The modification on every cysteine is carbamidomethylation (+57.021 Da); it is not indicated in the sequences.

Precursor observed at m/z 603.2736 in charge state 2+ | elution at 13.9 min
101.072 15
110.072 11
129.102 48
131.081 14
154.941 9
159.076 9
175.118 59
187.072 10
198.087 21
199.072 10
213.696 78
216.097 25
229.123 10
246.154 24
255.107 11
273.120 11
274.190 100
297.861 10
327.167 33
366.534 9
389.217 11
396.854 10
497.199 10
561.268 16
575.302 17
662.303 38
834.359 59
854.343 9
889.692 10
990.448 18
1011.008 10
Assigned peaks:
- 101.072: a1
- 131.081: int(TG-CO)
- 159.076: int(TG)
- 175.118: y1
- 198.087: b2-H2O
- 199.072: b2-NH3
- 216.097: b2
- 255.107: b3-H2O
- 273.120: b3
- 274.190: y2
- 389.217: y3
- 561.268: y5
- 662.303: y6
- 834.359: y8
- 990.448: y10
Potential peptides: {"QSGVGDTGDDVR": 0.99}
Modified residues: none; Calculated monoisotopic mass: 1204.5320 Da; Error: +0.5 ppm; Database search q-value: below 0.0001; Protein: Universal stress protein Rv2028c (Rv2028c, P9WFD9); Residues: 189-200; Taxon: Mycobacterium tuberculosis; Order not fixed by the main ion series: Q1-S2, G5-D6, G8-D9

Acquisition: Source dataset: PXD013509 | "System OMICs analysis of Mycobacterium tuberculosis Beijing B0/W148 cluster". Taxonomy: Mycobacterium tuberculosis. Proteogenomic and multi-omics characterisation of Mycobacterium tuberculosis strain RUS_B0, a representative of the Beijing B0/W148 cluster, compared with reference strain H37Rv. Label-free proteomics of cultured cells was combined with genome and RNA-seq data to find expression differences, correct gene start sites and identify new genes; the H37Rv proteome came from a separate dataset. The sample: material: cells; medium: Middlebrook 7H9 with OADC; extract: whole-cell lysate, in-gel trypsin digest. Protein cleavage by trypsin. The experiment used Q Exactive as its mass spectrometer.